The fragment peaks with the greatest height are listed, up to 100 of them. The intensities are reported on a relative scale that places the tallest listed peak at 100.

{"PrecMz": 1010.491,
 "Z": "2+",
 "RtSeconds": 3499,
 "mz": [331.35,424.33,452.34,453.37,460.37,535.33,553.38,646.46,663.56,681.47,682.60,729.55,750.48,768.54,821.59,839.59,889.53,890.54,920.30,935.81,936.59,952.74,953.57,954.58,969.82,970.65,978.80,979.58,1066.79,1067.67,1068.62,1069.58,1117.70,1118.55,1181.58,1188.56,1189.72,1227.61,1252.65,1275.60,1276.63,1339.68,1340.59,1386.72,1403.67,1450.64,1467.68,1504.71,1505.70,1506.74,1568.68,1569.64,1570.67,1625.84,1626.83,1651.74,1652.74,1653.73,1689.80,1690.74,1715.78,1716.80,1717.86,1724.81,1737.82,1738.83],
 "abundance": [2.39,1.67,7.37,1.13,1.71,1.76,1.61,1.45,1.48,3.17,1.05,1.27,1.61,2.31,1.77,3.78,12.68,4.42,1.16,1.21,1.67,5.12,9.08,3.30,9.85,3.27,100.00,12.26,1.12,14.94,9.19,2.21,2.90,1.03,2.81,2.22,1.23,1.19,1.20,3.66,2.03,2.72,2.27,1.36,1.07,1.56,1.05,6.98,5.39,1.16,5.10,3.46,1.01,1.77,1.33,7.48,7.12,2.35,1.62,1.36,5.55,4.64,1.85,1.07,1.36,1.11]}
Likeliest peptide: (itraq8)-FTQSALDC(cam)M(ox)SVEVGR (99%)
Modified residues: an iTRAQ 8-plex tag on the N-terminus, carbamidomethylation on C8 and oxidation on M9
Cleavages seen: 9 of 14
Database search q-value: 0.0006
Ion assignments: y3 (331.35) | b1 (452.34) | b1 iso1 (453.37) | y4 (460.37) | y6 (646.46) | b3 (681.47) | b3 iso1 (682.60) | b4 (768.54) | b5 (839.59) | b6 (952.74) | y8 (953.57) | y8 iso1 (954.58) | b7 (1067.67) | y10 (1181.58) | y12 (1339.68) | y12 iso1 (1340.59) | y14 (1568.68) | y14 iso1 (1569.64)

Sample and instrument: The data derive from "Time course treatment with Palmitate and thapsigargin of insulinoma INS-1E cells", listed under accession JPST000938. The sample was obtained from Rattus rattus. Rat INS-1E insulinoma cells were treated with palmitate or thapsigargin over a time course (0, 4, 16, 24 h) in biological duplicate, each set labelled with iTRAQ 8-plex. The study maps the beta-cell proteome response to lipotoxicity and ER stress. Conditions of this sample: material: INS-1E insulinoma cells; strain: INS-1E. Digestion of the proteins employed trypsin. Instrument used: LTQ Orbitrap Velos. Fragmentation used: CID. Low-resolution MS/MS; allow 0.5 m/z on fragment masses.